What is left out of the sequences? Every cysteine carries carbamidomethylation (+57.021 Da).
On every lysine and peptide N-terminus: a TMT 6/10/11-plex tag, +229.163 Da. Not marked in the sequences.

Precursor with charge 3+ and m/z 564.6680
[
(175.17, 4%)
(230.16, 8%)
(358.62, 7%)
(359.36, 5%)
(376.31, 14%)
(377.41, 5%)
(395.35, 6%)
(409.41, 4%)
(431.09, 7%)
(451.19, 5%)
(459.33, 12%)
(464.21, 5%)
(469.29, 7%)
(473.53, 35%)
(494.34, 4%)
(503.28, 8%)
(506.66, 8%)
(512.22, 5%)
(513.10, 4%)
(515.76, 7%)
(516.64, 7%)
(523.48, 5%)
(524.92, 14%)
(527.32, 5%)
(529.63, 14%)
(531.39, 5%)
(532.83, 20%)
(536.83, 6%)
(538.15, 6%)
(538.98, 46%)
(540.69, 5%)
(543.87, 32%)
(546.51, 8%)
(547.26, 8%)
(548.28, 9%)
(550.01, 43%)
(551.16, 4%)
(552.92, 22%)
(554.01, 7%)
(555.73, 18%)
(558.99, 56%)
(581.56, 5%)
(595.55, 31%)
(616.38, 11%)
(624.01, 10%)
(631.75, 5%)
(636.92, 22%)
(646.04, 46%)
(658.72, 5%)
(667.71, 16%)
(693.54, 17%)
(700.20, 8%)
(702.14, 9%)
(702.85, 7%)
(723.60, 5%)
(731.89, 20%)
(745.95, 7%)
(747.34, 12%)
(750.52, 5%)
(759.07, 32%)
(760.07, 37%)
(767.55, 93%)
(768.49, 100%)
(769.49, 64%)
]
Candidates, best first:
1. EKTQMITINR	very strong
Modifications: only the fixed ones | Monoisotopic mass: 1690.9806 Da | Error: +0.9 ppm | Intensity explained: 29% | Bond coverage: 6 of 9 | Source protein: Cell division cycle and apoptosis regulator protein 1 (CCAR1, Q8IX12) | Taxon: Homo sapiens | Observed mass: 1690.982 Da | Order not shown by the fragments: K2-Q4, I8-N9
Interpreted peaks: 175.17 [y1], 359.36 [b1], 473.53 [b4^2], 503.28 [y4], 538.98 [b5^2], 558.99 [parent-H2O^3], 595.55 [b6^2], 616.38 [y5], 636.92 [b7-H2O^2], 646.04 [b7^2], 667.71 [y9^2], 693.54 [b8-H2O^2], 747.34 [y6]

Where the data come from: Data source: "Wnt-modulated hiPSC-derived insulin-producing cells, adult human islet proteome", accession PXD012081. Species of origin: Homo sapiens. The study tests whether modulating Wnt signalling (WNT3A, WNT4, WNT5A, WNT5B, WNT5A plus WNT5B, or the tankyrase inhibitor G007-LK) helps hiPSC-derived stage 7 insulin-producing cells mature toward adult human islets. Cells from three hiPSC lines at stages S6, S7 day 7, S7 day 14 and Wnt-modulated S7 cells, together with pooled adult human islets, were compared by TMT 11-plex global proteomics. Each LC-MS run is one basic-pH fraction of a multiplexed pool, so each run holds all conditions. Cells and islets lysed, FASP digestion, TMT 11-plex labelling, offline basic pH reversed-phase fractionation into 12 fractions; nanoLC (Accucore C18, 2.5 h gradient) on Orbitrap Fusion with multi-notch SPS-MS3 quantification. Enzyme: trypsin. Peptides were fragmented with CID and the spectra were recorded on Orbitrap Fusion. MS2 resolution: low (0.5 m/z tolerance).